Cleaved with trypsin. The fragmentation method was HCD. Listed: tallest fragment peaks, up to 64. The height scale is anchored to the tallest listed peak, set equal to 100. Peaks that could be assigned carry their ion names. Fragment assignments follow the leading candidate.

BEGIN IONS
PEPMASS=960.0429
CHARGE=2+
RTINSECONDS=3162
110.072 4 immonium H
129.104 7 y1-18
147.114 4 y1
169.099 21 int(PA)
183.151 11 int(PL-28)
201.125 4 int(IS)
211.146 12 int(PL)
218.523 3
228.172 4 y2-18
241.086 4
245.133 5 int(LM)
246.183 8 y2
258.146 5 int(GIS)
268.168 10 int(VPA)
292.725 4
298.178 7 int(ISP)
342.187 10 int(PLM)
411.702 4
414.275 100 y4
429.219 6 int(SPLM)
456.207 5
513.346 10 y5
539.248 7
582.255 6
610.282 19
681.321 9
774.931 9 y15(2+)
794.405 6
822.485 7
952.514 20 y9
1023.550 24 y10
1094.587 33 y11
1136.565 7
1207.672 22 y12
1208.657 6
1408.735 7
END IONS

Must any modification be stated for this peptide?
None to report.

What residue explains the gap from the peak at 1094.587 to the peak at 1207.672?
Spacing 113.085 -> leucine or isoleucine (L/I), residue mass 113.084.

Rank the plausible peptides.
LGISPLMLAAMNGHVPAVK (very high)